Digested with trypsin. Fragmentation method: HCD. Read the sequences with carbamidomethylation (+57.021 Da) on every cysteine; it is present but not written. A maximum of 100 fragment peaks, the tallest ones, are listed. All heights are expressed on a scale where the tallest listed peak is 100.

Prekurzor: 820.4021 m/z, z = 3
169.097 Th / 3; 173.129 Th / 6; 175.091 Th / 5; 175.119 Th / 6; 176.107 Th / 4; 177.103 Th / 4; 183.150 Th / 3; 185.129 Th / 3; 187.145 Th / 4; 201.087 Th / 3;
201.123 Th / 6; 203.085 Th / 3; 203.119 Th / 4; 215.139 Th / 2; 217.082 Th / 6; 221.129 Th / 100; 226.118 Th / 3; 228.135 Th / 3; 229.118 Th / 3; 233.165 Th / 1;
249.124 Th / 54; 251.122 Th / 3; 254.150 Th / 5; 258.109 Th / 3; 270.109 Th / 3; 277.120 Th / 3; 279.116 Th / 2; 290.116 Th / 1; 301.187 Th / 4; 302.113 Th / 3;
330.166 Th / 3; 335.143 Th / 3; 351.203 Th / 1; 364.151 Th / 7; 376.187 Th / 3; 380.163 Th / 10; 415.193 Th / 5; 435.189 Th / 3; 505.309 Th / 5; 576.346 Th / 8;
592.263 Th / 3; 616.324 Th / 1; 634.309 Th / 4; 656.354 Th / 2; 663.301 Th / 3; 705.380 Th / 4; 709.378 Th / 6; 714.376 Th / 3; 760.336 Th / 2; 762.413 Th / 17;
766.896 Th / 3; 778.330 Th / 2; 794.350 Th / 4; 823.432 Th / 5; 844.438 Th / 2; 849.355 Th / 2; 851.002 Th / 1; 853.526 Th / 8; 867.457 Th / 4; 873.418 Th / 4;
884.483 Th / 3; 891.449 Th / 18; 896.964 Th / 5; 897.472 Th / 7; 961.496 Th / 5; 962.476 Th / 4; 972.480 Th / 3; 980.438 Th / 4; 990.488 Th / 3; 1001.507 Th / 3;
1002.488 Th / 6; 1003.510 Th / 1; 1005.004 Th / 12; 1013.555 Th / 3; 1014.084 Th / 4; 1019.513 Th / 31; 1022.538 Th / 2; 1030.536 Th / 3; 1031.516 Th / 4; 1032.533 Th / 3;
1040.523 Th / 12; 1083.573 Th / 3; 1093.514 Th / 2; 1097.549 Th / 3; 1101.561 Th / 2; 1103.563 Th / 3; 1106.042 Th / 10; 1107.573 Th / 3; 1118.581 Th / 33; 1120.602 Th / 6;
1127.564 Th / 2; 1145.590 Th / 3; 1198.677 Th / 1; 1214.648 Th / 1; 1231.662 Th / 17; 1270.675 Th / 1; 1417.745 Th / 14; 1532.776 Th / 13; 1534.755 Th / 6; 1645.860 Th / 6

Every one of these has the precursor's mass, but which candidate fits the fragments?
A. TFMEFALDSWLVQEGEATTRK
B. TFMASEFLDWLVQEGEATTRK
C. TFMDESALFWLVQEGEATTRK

B = TFMASEFLDWLVQEGEATTRK.

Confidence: 0.99
Ions assigned: y4 = 505.309 | y5 = 576.346 | y6 = 705.380 | y7 = 762.413 | y8 = 891.449 | y9 = 1019.513 | y10 = 1118.581 | y11 = 1231.662 | y12 = 1417.745 | y12(2+) = 709.378 | y13 = 1532.776 | y13(2+) = 766.896 | y14 = 1645.860 | y14(2+) = 823.432 | y15(2+) = 896.964 | y16(2+) = 961.496 | y17(2+) = 1005.004 | y18(2+) = 1040.523 | y19(2+) = 1106.042 | b2 = 249.124 | b3 = 380.163 | y9-18 = 1001.507 | y9-17 = 1002.488 | y10-17 = 1101.561 | y11-17 = 1214.648 | y18-18(2+) = 1031.516 | a2 = 221.129 | MA-28 internal = 175.091 | EA internal = 201.087 | LD-28 internal = 201.123 | MA internal = 203.085 | SE internal = 217.082 | VQ internal = 228.135 | LD internal = 229.118 | FM-28 internal = 251.122 | QE internal = 258.109 | EF internal = 277.120 | FM internal = 279.116 | MAS internal = 290.116 | DW internal = 302.113 | SEF internal = 364.151 | FLD internal = 376.187 | ASEF internal = 435.189 | y15(2+) iso1 = 897.472